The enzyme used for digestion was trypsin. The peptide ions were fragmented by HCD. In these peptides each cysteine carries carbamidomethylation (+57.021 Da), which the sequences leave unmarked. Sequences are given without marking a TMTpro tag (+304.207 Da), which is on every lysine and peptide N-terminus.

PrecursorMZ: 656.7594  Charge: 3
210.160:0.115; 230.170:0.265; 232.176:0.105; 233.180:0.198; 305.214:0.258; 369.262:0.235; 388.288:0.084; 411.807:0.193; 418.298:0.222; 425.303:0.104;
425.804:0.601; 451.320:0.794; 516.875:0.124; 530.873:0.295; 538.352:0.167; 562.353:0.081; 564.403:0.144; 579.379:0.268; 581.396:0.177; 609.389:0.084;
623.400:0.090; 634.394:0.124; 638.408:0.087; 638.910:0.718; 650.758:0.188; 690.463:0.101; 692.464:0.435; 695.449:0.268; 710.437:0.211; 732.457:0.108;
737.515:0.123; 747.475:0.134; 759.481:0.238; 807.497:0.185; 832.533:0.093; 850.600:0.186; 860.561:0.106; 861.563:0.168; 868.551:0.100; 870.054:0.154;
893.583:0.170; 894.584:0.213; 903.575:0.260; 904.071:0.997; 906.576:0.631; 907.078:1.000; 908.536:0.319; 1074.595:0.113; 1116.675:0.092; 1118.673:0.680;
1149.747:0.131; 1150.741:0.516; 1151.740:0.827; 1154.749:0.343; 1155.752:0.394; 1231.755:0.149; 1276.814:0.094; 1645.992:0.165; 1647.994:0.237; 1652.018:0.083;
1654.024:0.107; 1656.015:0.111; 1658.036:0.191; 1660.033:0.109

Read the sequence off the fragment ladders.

The neutral mass calculated from the precursor m/z 656.7594 and charge 3+ is 1967.256 Da.

y series (read from the C-terminus; start 19.018, water plus a proton):
y1 451.320: +432.302 = K(+304.21)
y2 579.379: +128.059 = Q
y3 692.464: +113.085 = L/I
y4 807.497: +115.033 = D
y5 908.536: +101.039 = T
y7 1118.673: +210.137 = maybe L/I + P; order not shown
y8 1231.755: +113.082 = L/I
From the last y ion up to MH+: 736.51 = K(+304.21) with the terminal +304.21

Stepping through the b ions from the N-terminus, beginning from a proton (1.007):
b1 737.515: +736.508 = K(+304.21) with the terminal +304.21
b2 850.600: +113.085 = L/I
b ion 1276.814: +426.214 = a gap that this step does not resolve
Interval from the last b ion to the full peptide (MH+ less H2O): 673.44 = a gap that this step does not resolve

Combined: KL<gap 210.137>TDLQK. These steps give only the mass of each gap. L is written for L/I.

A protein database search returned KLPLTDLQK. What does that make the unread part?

PL accounts for the 210.137 gap (calc. 210.137).
The whole peptide comes to 1967.260 Da, against 1967.256 measured.

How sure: 99%
Interpreted peaks: 305.214 tag ion, 369.262 b1++, 425.804 b2++, 451.320 y1, 530.873 b4++, 562.353 y2-NH3, 579.379 y2, 581.396 b5++, 638.910 b6++, 650.758 p-H2O+++, 692.464 y3, 695.449 b7++, 737.515 b1, 759.481 b8++, 807.497 y4, 850.600 b2, 908.536 y5, 1118.673 y7, 1231.755 y8, 1276.814 b6